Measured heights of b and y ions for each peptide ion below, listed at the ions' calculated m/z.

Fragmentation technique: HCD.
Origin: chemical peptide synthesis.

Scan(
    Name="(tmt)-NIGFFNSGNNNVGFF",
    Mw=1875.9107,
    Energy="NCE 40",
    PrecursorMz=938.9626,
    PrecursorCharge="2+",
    mz=[166.0863,313.1547,344.2131,457.2972,514.3187,661.3871,808.4555,922.4984,1009.5305,1066.5519,1180.5948,1294.6378],
    intensity=[0.13,0.09,0.66,0.43,0.74,1.00,0.44,0.35,0.09,0.05,0.08,0.02],
    ion=["y1","y2","b1","b2","b3","b4","b5","b6","b7","b8","b9","b10"]
)

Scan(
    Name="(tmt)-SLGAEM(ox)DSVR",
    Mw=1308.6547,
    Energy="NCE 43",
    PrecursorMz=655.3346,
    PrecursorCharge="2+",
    mz=[175.1190,274.1874,317.2022,361.2194,430.2863,476.2463,487.3078,558.3448,687.3875,949.4498],
    intensity=[0.80,0.13,0.43,1.00,0.18,0.12,0.26,0.42,0.31,0.01],
    ion=["y1","y2","b1","y3","b2","y4","b3","b4","b5","b7"]
)

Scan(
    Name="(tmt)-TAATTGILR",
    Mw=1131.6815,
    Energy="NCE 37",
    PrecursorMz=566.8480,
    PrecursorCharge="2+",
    mz=[175.1190,288.2030,331.2179,401.2871,402.2550,458.3085,473.2921,559.3562,574.3398,660.4039,675.3875,731.4410,732.4089,802.4781,845.4930],
    intensity=[0.59,0.05,0.16,0.01,0.14,0.06,0.17,0.06,0.16,0.09,0.15,0.16,1.00,0.32,0.43],
    ion=["y1","y2","b1","y3","b2","y4","b3","y5","b4","y6","b5","y7","b6","y8","b7"]
)